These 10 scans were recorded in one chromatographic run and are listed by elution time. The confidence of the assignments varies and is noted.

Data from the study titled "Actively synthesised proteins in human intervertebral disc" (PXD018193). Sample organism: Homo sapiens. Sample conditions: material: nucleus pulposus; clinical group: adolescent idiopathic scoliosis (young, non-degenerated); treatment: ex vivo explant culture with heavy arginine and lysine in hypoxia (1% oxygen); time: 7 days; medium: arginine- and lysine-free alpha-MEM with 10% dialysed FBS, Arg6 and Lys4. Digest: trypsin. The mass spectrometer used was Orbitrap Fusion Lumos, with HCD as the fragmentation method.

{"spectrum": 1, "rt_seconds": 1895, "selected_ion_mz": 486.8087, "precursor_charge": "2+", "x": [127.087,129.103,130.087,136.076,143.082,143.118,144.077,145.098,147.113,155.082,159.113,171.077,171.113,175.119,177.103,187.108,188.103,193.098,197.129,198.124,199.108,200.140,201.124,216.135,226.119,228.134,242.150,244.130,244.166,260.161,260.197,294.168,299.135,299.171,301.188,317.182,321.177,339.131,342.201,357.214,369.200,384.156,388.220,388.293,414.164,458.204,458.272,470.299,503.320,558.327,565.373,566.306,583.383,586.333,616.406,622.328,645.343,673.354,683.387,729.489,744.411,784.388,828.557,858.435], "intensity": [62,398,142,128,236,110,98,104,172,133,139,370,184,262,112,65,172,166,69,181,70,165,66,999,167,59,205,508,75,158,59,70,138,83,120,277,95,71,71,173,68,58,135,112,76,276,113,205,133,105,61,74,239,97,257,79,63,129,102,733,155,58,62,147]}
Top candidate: (cam)-SVLLDKIK
Certainty: probable
Alternative assignments: none close
Theoretical neutral mass: 971.6015 Da | Precursor error: +1.4 ppm | Bonds covered: 7 of 7 | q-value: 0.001 | Taxon: Homo sapiens
Peak assignments: 216.135 = a2, 729.489 = y6, 244.130 = b2, 129.103 = y1-18, 616.406 = y5, 470.299 = b4, 357.214 = b3, 147.113 = y1, 226.119 = b2-18, 130.087 = y1-17, 503.320 = y4, 388.293 = y3, 342.201 = int LLD, 828.557 = y7, 260.197 = y2

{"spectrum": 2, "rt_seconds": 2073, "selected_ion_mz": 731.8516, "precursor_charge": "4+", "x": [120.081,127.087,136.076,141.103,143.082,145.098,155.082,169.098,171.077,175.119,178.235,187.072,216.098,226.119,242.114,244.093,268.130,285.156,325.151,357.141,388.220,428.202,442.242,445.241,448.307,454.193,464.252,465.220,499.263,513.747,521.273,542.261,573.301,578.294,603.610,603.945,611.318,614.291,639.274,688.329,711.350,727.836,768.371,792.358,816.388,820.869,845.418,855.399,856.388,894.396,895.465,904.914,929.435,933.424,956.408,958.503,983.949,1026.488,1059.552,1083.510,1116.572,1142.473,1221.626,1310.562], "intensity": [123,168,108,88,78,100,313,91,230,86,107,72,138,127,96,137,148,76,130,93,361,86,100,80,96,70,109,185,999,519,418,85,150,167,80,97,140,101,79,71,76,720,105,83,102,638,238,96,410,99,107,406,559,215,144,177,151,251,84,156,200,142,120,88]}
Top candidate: GPP(ox)GPVGPP(ox)GLTGPAGEP(ox)GREGSP(ox)GADGPP(ox)GR
Certainty: possible
Alternative assignments: none close
Peak assignments: 499.263 = y5, 727.836 = y15^2+, 820.869 = y17^2+, 521.273 = b6, 856.388 = y18^2+, 904.914 = y19^2+, 155.082 = b2, 1026.488 = b23-18^2+, 845.418 = b10, 171.077 = int P(ox)G, 933.424 = y20^2+, 1116.572 = b13, 958.503 = b11, 127.087 = a2, 578.294 = b7, 1083.510 = b24-17^2+, 983.949 = y21^2+, 268.130 = b3, 244.093 = int GAD, 325.151 = b4, 226.119 = int GPA, 464.252 = int PP(ox)GPV, 614.291 = y6, 442.242 = y4, 603.945 = y19^3+ isotope, 242.114 = int P(ox)GA, 855.399 = y9, 357.141 = int GEP(ox)G, 169.098 = int PA, 141.103 = int PA-28, 428.202 = y9^2+, 175.119 = y1, 1059.552 = b12, 792.358 = y16^2+, 603.610 = y19^3+, 143.082 = int P(ox)G-28, 187.072 = int GE

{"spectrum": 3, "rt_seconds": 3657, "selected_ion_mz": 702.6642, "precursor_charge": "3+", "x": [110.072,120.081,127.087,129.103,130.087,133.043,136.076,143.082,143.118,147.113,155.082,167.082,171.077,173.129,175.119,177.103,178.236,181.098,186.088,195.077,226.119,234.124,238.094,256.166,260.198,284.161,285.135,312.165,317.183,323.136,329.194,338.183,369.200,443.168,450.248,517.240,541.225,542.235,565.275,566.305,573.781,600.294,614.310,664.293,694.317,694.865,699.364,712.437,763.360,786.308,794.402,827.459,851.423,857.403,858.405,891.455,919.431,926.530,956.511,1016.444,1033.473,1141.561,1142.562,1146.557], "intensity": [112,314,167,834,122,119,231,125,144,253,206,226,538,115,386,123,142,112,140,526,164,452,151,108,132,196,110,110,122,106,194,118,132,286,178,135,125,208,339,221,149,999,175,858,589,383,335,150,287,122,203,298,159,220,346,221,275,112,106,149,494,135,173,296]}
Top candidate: (carb)-DFHVDEQTTVKVPM(ox)MNR
Certainty: unlikely
Alternative assignments: (carb)-DFHVDEQTTVKVPMM(ox)NR, unlikely
Same sequence; the site is what is uncertain.
Peak assignments under the best match: 600.294 = y5-64, 664.293 = y5, 175.119 = y1, 699.364 = y6-64, 120.081 = Imm-F, 827.459 = y7-64, 763.360 = y6, 443.168 = b3, 891.455 = y7, 542.235 = b4, 786.308 = b6, 926.530 = y8-64, 110.072 = Imm-H

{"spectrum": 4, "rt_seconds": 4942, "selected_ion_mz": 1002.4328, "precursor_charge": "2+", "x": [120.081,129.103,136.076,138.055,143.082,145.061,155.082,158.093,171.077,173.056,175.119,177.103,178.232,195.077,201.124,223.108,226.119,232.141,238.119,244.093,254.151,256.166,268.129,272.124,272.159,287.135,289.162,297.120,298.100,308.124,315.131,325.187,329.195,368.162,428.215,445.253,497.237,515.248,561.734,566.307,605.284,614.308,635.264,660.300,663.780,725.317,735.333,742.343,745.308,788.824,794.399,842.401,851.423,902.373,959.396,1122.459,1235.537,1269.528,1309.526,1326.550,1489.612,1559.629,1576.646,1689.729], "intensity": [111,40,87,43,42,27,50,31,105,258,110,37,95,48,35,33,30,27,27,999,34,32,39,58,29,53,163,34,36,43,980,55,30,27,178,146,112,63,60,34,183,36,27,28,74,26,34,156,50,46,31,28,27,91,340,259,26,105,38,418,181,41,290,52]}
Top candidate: (carb)-EAALSYGFYGC(cam)HC(cam)GVGGR
Certainty: probable
Alternative assignments: none close
Theoretical neutral mass: 2002.8414 Da | Precursor error: +4.8 ppm | Bonds covered: 16 of 17 | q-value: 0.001 | Taxon: Homo sapiens
Peak assignments: 244.093 = b2, 315.131 = b3, 1326.550 = y12, 959.396 = y9, 1576.646 = y14, 1122.459 = y10, 173.056 = b1, 605.284 = y6, 1489.612 = y13, 428.215 = b4, 289.162 = y3, 742.343 = y7, 445.253 = y5, 497.237 = b5-18, 120.081 = Imm-F, 175.119 = y1, 1269.528 = y11, 902.373 = y8, 136.076 = Imm-Y, 663.780 = y12^2+, 515.248 = b5, 561.734 = y10^2+, 287.135 = a3, 1689.729 = y15, 745.308 = y13^2+, 788.824 = y14^2+, 308.124 = int SYG, 143.082 = int AA, 1309.526 = y12-17, 298.100 = int C(cam)H, 201.124 = int LS, 297.120 = b3-18, 735.333 = b7, 254.151 = int ALS-18, 256.166 = int AAL, 158.093 = y1-17, 272.159 = int ALS, 660.300 = b6-18, 145.061 = a1, 368.162 = int YGF, 232.141 = y2, 635.264 = y11^2+, 725.317 = y7-17

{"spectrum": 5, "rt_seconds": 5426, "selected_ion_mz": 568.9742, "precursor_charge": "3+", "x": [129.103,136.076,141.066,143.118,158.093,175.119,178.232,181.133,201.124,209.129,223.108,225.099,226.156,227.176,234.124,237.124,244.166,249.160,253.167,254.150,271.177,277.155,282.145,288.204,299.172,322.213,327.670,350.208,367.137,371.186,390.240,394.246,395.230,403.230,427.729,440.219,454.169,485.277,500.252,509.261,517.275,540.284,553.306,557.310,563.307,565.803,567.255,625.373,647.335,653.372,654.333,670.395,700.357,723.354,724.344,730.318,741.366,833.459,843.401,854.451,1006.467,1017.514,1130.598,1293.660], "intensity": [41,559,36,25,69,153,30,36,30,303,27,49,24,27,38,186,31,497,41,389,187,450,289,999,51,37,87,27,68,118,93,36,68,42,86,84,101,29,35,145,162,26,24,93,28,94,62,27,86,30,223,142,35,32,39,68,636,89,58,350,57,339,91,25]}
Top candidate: (cam)-QLIYLYLSHNDIR
Certainty: possible
Alternative assignments: none close
Peak assignments: 288.204 = y2, 741.366 = y6, 136.076 = Imm-Y, 249.160 = int IY-28, 277.155 = int IY, 854.451 = y7, 1017.514 = y8, 282.145 = b2-17, 654.333 = y5, 271.177 = a2, 517.275 = y4, 175.119 = y1, 509.261 = y8^2+, 670.395 = b5-18, 371.186 = y6^2+, 454.169 = int SHND, 565.803 = y9^2+, 390.240 = int LIY, 557.310 = b4-18, 1130.598 = y9, 833.459 = b6-18, 327.670 = y5^2+, 647.335 = y10^2+, 427.729 = y7^2+, 440.219 = int YLY, 158.093 = a1, 395.230 = b3-17, 367.137 = int HND, 299.172 = b2, 225.099 = int SH, 403.230 = y3, 724.344 = y6-17, 394.246 = b3-18, 500.252 = y4-17, 700.357 = b11-18^2+, 723.354 = y6-18, 201.124 = int LS, 227.176 = int LI, 1293.660 = y10, 553.306 = int IYLY

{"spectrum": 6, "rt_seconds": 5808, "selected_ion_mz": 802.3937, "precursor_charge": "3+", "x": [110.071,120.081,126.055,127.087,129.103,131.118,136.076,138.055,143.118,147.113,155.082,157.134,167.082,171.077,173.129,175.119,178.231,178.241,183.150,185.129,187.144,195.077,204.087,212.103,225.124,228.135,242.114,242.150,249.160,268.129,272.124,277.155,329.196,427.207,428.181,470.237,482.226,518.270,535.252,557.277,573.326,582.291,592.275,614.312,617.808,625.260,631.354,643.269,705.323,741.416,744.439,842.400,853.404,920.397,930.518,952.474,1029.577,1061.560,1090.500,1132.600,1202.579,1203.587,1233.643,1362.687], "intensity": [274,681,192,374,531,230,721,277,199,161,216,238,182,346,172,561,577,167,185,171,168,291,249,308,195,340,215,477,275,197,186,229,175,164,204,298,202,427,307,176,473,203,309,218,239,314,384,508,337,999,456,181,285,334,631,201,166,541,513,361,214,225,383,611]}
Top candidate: ALC(cam)DRDVTVTAIGIGDMFH(cam)EK
Certainty: unlikely
Alternative assignments: ALC(cam)DRDVTVTAIGIGDMFHE(cam)K, unlikely
Same sequence; the site is what is uncertain.
Peak assignments under the best match: 120.081 = Imm-F, 129.103 = y1-18, 1090.500 = y9, 920.397 = y7, 470.237 = y3, 110.071 = Imm-H, 157.134 = a2, 1203.587 = y10, 1202.579 = b11, 557.277 = b10-18^2+, 185.129 = b2, 147.113 = y1

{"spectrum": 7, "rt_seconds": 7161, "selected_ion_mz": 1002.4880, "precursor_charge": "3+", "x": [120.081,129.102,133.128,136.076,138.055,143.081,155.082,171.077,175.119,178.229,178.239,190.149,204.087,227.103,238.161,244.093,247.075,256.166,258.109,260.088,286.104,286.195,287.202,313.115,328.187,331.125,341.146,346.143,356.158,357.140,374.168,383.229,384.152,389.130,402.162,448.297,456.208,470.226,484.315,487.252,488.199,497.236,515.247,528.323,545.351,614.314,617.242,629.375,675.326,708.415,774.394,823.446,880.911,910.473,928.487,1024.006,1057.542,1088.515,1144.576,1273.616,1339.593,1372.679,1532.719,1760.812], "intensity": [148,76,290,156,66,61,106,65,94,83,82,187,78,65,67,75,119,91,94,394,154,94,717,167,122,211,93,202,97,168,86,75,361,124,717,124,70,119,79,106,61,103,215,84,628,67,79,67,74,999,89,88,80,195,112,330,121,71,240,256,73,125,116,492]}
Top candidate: SGDAAIVDMVPGK(+4)PMC(cam)VESFSDYPPLGR(+6)
Certainty: confident
Alternative assignments: none close
Theoretical neutral mass: 3004.4378 Da | Precursor error: +1.5 ppm | Bonds covered: 18 of 27 | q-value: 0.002
Peak assignments: 708.415 = y6, 287.202 = int PGK(+4), 402.162 = b5, 545.351 = y5, 1760.812 = y15, 260.088 = b3, 384.152 = b5-18, 1024.006 = y18^2+, 1273.616 = y11, 1144.576 = y10, 515.247 = b6, 331.125 = b4, 346.143 = int VDM, 910.473 = y8, 190.149 = int GK(+4), 313.115 = b4-18, 136.076 = Imm-Y, 120.081 = Imm-F, 1372.679 = y12, 448.297 = y4, 389.130 = int PMC(cam), 328.187 = int IVD, 1057.542 = y9, 247.075 = int DM, 1532.719 = y13, 155.082 = int PG, 487.252 = a6, 497.236 = b6-18, 258.109 = int DAA, 256.166 = int AAI, 823.446 = y7, 374.168 = a5, 528.323 = y5-17, 880.911 = y15^2+, 617.242 = int PMC(cam)VE, 244.093 = int GDA, 675.326 = int PGK(+4)PMC(cam), 238.161 = y2, 614.314 = b7, 488.199 = int PMC(cam)V, 143.081 = int AA

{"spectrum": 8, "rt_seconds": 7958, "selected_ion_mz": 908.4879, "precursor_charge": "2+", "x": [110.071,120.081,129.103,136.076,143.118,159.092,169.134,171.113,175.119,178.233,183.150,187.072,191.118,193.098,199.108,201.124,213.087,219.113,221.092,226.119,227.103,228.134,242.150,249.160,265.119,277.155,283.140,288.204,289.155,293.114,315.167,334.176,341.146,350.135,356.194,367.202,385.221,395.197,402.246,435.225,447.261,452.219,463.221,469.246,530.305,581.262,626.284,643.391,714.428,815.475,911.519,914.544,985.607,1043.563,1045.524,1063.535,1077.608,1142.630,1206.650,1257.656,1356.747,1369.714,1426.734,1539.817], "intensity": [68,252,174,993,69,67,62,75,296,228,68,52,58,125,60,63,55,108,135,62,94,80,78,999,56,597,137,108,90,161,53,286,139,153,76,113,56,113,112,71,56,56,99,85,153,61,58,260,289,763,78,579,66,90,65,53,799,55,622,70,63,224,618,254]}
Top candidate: LYLGYEYVTALQNLR
Certainty: confident
Alternative assignments: none close
Theoretical neutral mass: 1814.9567 Da | Precursor error: +2.5 ppm | Bonds covered: 13 of 14 | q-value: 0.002 | Taxon: Bos taurus
Peak assignments: 249.160 = a2, 136.076 = Imm-Y, 1077.608 = y9, 815.475 = y7, 1206.650 = y10, 1426.734 = y12, 277.155 = b2, 914.544 = y8, 175.119 = y1, 714.428 = y6, 334.176 = int YLG, 643.391 = y5, 1539.817 = y13, 1369.714 = y11, 293.114 = int YE, 350.135 = int GYE, 530.305 = y4, 221.092 = int GY, 193.098 = int GY-28, 402.246 = y3, 288.204 = y2, 463.221 = int LGYE, 228.134 = int NL, 242.150 = int LQ, 356.194 = int LQN, 171.113 = int LG, 435.225 = int YVTA, 143.118 = int LG-28, 201.124 = int VT, 385.221 = y3-17, 265.119 = int YE-28, 447.261 = b4

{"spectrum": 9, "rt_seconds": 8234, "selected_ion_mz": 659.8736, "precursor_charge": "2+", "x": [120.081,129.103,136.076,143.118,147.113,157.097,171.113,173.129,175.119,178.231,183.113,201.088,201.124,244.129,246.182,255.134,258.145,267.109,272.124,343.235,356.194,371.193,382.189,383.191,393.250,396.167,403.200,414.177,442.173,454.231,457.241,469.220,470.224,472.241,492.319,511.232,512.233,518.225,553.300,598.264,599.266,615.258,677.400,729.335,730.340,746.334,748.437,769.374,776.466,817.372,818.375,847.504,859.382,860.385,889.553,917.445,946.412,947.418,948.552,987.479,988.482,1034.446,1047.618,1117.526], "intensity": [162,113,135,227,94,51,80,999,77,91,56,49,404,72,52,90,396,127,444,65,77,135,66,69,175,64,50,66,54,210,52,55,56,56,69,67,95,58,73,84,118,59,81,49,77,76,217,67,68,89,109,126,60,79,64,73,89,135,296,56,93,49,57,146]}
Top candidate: (carb)-DIVTVANAVFVK
Certainty: likely
Alternative assignments: none close
Peak assignments: 272.124 = b2, 948.552 = y9, 748.437 = y7, 454.231 = b4-18, 393.250 = y3, 120.081 = Imm-F, 371.193 = b3, 847.504 = y8, 129.103 = y1-18, 147.113 = y1, 677.400 = y6, 356.194 = int VANA, 553.300 = b5-18, 244.129 = a2, 492.319 = y4, 1047.618 = y10, 472.241 = b4, 246.182 = y2

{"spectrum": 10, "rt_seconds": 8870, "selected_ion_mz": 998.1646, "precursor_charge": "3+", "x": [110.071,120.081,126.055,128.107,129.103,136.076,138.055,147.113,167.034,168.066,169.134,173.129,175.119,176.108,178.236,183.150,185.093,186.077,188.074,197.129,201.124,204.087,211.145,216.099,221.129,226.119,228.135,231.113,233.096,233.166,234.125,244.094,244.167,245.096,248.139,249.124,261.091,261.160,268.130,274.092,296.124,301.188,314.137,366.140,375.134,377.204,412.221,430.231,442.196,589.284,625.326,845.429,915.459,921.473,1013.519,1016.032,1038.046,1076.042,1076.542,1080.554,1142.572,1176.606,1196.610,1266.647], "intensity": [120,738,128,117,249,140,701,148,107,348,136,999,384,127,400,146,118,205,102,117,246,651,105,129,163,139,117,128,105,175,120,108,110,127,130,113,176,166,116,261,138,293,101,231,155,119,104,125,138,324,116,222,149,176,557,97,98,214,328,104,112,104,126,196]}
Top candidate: FTPSEQVEGVVVTLVNLEPAPGFSANPR with a calcium ion in place of two protons (+37.947 Da) (unlocalised)
Certainty: possible
Alternative assignments: none close
Peak assignments: 120.081 = Imm-F, 1013.519 = y10, 175.119 = y1, 845.429 = y8, 221.129 = a2, 915.459 = y26^3+, 231.113 = b2-18, 249.124 = b2, 1142.572 = y11